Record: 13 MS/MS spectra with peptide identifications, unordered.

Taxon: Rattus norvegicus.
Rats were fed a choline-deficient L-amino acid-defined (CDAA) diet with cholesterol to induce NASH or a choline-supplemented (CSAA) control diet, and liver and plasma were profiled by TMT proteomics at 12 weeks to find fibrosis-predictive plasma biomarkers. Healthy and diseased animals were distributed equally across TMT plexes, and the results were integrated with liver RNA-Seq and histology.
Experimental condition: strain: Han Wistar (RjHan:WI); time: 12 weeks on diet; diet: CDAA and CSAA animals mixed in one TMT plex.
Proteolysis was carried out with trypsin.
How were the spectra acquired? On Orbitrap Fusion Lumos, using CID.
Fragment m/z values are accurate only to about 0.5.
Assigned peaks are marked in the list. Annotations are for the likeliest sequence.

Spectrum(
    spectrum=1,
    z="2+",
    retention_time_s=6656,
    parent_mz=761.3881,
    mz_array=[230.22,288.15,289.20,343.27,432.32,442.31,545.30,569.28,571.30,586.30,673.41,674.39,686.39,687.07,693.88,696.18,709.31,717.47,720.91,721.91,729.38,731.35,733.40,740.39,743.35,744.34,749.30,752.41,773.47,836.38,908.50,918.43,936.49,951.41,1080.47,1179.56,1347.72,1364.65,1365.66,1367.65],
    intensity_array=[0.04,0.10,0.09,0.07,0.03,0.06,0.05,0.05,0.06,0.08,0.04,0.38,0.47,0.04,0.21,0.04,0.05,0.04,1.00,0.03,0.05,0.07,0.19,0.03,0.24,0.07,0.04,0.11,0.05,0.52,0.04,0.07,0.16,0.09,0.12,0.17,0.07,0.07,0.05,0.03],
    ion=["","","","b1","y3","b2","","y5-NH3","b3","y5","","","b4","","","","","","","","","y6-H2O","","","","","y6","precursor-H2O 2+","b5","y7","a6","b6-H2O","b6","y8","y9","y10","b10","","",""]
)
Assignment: [TMT6plex]-LVEDSYPGQER
Match confidence: 99%
Mods: a TMT 6/10/11-plex tag on the N-terminus
From protein: Ectonucleoside triphosphate diphosphohydrolase 8 (Entpd8, Q5DRK1)
Order not shown by the fragments: P7-G8, Q9-E10

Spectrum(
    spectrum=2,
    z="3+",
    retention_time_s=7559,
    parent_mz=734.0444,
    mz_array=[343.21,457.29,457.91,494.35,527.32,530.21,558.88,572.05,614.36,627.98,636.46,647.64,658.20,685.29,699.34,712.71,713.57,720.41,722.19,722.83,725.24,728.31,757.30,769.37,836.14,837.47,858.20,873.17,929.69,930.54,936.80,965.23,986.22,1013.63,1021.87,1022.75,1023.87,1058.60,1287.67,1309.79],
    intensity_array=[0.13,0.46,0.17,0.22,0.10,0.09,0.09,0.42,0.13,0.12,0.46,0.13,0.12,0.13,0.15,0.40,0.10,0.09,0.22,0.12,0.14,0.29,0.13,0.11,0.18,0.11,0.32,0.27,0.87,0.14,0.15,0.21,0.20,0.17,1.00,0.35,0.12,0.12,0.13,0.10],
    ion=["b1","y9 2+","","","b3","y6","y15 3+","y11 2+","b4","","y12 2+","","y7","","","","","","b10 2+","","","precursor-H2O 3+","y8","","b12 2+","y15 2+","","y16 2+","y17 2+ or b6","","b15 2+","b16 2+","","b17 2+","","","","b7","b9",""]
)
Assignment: [TMT6plex]-ILASWEENDRVQSGGGPR
Match confidence: 99%
Mods: a TMT 6/10/11-plex tag on the N-terminus
From protein: Protein phosphatase 6, regulatory subunit 1 (Ppp6r1, A0ABK0LTU6)
Order not shown by the fragments: W5-E6, N8-D9, S13-G15

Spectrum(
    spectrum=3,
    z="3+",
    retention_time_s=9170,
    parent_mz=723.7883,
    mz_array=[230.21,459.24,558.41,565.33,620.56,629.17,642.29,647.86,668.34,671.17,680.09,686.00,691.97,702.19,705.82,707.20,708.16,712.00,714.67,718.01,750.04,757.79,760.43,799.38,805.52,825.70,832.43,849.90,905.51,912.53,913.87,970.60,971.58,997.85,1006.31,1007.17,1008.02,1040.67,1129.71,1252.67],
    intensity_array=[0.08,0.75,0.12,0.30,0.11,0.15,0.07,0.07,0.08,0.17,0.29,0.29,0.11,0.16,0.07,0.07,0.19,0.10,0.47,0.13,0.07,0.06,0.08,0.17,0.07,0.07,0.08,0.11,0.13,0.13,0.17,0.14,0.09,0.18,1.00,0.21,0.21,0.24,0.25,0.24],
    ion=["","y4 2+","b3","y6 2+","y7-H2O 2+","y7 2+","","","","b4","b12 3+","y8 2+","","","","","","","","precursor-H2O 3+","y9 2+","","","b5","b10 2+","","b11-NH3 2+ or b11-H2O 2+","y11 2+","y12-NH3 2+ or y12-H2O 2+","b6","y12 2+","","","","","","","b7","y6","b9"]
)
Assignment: [TMT6plex]-LQSLQLQPDK[TMT6plex]AK[TMT6plex]L
Match confidence: 99%
Mods: a TMT 6/10/11-plex tag on the N-terminus, a TMT 6/10/11-plex tag on K10 and a TMT 6/10/11-plex tag on K12
Order not shown by the fragments: P8-D9, A11-K12

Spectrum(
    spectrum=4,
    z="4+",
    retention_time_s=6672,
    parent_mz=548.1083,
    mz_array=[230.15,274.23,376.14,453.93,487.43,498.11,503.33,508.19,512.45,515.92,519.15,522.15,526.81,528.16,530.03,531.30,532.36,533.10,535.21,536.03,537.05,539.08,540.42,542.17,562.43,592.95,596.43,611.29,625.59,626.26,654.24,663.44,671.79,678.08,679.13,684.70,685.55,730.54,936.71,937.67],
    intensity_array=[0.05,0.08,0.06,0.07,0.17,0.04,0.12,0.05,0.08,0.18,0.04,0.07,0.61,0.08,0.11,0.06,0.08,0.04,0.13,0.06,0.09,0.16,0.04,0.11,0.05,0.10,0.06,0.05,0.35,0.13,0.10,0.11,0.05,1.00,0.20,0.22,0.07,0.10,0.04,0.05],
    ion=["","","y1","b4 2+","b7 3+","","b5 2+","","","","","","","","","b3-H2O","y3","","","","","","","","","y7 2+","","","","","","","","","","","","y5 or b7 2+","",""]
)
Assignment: [TMT6plex]-GYVK[TMT6plex]VPK[TMT6plex]PTGVK[TMT6plex]
Match confidence: 90%
Mods: a TMT 6/10/11-plex tag on the N-terminus, a TMT 6/10/11-plex tag on K4, a TMT 6/10/11-plex tag on K7 and a TMT 6/10/11-plex tag on K12
From protein: Serine/threonine-protein kinase MRCK beta (Cdc42bpb, Q7TT49)
Order not shown by the fragments: G1-K4, P6-K7, P8-T9, G10-V11

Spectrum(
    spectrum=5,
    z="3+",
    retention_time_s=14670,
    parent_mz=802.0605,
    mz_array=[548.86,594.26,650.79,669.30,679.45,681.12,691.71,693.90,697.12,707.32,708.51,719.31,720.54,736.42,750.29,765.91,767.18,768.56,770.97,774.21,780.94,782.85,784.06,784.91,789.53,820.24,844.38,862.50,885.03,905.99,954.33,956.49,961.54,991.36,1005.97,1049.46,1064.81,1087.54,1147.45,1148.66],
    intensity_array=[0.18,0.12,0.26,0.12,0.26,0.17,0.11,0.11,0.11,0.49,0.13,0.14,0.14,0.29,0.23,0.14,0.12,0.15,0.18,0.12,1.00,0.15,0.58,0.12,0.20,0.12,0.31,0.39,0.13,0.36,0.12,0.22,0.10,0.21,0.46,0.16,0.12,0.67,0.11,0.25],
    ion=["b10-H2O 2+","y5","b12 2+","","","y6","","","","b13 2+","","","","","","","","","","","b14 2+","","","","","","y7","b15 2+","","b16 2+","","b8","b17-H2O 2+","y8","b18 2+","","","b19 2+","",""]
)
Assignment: [TMT6plex]-TVGLGDAISAEGLFYSEAYPD
Match confidence: 90%
Mods: a TMT 6/10/11-plex tag on the N-terminus
From protein: ADP-dependent glucokinase (Adpgk, G3V784)
Order not shown by the fragments: T1-I8, S9-G12, E17-A18, P20-D21

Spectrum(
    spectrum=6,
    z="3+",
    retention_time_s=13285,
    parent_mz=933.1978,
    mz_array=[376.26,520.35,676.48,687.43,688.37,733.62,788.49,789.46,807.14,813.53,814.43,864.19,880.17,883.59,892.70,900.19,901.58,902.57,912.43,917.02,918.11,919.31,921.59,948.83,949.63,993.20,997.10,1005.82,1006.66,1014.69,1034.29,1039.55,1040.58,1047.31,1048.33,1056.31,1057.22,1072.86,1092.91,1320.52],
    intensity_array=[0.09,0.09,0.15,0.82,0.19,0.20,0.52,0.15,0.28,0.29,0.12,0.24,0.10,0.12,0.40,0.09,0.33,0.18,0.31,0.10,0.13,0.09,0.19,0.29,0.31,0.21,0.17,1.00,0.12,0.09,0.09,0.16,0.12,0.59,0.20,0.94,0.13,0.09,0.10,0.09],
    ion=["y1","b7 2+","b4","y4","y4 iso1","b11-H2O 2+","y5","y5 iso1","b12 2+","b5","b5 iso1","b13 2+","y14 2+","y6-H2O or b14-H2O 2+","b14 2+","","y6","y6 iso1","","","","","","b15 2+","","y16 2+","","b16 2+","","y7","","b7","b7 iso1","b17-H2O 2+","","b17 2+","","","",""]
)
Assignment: [TMT6plex]-SIFVHPEPFSIENGLLTPTLK[TMT6plex]
Match confidence: 99%
Mods: a TMT 6/10/11-plex tag on the N-terminus and a TMT 6/10/11-plex tag on K21
From protein: Long-chain-fatty-acid--CoA ligase 5 (Acsl5, O88813)
Order not shown by the fragments: S1-V4, P6-E7, P8-E12, P18-L20

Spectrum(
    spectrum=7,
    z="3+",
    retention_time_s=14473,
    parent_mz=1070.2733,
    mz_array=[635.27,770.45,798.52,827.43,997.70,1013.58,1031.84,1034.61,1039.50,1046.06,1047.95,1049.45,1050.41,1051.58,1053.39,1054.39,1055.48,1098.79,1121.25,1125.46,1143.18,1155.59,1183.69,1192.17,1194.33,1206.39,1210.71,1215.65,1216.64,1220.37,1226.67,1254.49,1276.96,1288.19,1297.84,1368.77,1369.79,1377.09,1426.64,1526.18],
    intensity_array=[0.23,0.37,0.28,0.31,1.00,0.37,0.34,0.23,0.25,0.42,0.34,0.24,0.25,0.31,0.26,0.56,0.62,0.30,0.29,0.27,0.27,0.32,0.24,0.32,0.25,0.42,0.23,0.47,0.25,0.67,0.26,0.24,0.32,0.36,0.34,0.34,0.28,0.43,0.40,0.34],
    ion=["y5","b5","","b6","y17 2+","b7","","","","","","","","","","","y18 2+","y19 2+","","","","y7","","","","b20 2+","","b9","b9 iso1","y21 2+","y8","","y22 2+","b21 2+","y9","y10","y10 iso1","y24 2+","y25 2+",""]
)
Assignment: [TMT6plex]-QVSLLGWSDGGITALIAAAK[TMT6plex]YPSYIR
Match confidence: 99%
Mods: a TMT 6/10/11-plex tag on the N-terminus and a TMT 6/10/11-plex tag on K20
From protein: Biphenyl hydrolase like (Bphl, F7FBS0)
Order not shown by the fragments: S3-L4, G10-I16, P22-R26

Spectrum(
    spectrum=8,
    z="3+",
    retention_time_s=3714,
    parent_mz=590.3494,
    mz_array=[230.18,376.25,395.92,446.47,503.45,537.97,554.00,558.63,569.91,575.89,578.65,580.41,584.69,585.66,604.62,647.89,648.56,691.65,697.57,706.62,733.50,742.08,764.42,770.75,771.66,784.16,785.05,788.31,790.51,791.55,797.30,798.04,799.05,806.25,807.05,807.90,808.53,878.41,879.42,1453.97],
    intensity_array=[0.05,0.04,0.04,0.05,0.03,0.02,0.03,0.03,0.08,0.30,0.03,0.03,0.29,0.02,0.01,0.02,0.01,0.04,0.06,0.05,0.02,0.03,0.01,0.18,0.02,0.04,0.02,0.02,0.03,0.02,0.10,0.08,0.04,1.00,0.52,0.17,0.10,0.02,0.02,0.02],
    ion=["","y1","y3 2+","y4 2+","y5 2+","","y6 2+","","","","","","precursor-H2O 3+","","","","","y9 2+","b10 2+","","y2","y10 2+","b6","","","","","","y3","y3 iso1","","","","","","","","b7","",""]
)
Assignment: [TMT6plex]-GTSSTTNTGK[TMT6plex]K[TMT6plex]
Match confidence: 90%
Mods: a TMT 6/10/11-plex tag on the N-terminus, a TMT 6/10/11-plex tag on K10 and a TMT 6/10/11-plex tag on K11
From protein: Plasminogen (Plg, Q01177)
Order not shown by the fragments: S3-T5

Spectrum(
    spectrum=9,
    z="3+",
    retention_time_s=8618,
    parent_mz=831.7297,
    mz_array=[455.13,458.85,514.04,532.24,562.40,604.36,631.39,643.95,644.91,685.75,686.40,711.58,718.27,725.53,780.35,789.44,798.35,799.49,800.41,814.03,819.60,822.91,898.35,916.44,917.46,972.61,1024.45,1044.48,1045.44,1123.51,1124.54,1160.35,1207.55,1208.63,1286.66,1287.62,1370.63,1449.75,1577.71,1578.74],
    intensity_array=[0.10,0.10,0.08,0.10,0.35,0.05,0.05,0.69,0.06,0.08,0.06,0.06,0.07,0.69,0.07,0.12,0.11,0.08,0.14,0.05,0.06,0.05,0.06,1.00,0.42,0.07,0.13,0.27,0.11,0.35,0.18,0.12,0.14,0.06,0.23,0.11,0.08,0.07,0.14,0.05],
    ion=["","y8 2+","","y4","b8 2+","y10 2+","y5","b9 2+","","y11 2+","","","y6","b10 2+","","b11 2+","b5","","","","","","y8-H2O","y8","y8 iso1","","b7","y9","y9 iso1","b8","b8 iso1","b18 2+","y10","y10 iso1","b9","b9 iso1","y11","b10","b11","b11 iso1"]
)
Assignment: [TMT6plex]-TYGC[Carbamidomethyl]SPEVYYQPTSVEEVR
Match confidence: 99%
Mods: a TMT 6/10/11-plex tag on the N-terminus and carbamidomethylation on C4
From protein: L-gulonolactone oxidase (Gulo, P10867)
Order not shown by the fragments: T1-S5, P6-E7, P12-T13, E16-V18

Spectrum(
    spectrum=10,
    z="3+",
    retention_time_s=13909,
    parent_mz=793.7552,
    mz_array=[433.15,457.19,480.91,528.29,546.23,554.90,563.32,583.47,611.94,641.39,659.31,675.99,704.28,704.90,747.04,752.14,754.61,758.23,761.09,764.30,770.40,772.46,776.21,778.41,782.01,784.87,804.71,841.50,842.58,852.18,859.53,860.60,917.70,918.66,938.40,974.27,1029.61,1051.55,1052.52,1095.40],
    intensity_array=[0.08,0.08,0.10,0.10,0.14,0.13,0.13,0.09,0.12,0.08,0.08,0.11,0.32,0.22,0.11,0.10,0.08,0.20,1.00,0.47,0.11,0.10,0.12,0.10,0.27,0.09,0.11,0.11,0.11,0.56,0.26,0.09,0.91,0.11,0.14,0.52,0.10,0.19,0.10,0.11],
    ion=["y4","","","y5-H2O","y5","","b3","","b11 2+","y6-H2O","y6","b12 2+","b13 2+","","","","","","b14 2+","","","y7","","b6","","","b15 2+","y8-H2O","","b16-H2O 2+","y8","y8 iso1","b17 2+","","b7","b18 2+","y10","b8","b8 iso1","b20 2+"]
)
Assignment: [TMT6plex]-YAVGSAC[Carbamidomethyl]IGGGQGISLIIQNTA
Match confidence: 90%
Mods: a TMT 6/10/11-plex tag on the N-terminus and carbamidomethylation on C7
From protein: 3-ketoacyl-CoA thiolase, mitochondrial (Acaa2, P13437)
Order not shown by the fragments: Y1-V3, G4-A6, Q19-N20, T21-A22

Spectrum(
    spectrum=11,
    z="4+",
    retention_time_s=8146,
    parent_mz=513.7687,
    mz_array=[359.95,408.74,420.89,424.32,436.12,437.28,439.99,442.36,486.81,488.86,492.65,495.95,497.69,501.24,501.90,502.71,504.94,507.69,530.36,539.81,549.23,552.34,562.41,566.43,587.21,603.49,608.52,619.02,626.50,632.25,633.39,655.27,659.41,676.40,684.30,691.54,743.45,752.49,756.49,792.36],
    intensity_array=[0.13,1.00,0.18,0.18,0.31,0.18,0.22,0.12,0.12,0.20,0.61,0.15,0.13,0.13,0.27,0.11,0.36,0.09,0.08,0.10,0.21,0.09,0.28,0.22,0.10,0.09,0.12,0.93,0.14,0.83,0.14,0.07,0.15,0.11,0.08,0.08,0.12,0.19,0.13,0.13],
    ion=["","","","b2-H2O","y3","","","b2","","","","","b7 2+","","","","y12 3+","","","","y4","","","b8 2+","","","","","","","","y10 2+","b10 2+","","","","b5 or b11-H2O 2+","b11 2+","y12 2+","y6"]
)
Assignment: [TMT6plex]-IVVSDHNHEGWLNFR
Match confidence: 99%
Mods: a TMT 6/10/11-plex tag on the N-terminus
Order not shown by the fragments: I1-V2, S4-D5, H6-N7, N13-R15

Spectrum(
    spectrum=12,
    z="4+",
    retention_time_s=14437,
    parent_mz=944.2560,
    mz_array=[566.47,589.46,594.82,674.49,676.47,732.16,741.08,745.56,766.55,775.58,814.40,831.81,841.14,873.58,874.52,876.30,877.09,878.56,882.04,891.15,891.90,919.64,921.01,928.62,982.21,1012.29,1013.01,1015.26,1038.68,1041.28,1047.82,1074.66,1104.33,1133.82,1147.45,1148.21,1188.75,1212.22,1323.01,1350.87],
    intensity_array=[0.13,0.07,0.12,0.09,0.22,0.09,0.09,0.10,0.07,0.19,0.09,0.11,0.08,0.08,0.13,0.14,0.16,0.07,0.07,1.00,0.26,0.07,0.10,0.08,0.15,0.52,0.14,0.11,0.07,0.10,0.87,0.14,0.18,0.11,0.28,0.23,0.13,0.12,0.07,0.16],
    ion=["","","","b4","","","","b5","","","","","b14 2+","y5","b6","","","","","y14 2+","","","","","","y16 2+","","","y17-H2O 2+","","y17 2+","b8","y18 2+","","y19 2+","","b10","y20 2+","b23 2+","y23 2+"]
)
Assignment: [TMT6plex]-LFALAESLGGYESLAELPAIMTHASVPEK[TMT6plex]DR
Match confidence: 90%
Mods: a TMT 6/10/11-plex tag on the N-terminus and a TMT 6/10/11-plex tag on K29
From protein: Cystathionine gamma-lyase (Cth, P18757)
Order not shown by the fragments: L1-L4, S7-L8, E16-L17, P18-H23, A24-V26, P27-R31

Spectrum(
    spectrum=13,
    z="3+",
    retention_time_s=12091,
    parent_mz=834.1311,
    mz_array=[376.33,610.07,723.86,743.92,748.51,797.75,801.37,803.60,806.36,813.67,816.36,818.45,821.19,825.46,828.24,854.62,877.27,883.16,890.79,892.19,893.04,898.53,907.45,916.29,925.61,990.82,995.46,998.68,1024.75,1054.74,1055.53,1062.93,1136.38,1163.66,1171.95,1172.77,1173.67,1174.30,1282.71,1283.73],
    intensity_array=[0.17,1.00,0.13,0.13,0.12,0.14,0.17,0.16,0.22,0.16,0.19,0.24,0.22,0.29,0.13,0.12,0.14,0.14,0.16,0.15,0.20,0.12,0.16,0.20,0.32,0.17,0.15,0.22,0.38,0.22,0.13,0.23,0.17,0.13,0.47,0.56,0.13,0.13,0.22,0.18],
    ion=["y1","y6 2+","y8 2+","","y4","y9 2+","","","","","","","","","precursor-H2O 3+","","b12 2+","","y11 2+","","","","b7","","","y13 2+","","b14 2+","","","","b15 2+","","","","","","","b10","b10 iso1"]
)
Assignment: [TMT6plex]-YGASIGEFIDK[TMT6plex]LNEEK[TMT6plex]
Match confidence: 99%
Mods: a TMT 6/10/11-plex tag on the N-terminus, a TMT 6/10/11-plex tag on K11 and a TMT 6/10/11-plex tag on K16
From protein: ATP synthase peripheral stalk subunit b, mitochondrial (Atp5pb, P19511)
Order not shown by the fragments: Y1-A3, S4-I5, G6-E7, I9-D10, K11-L12, N13-E14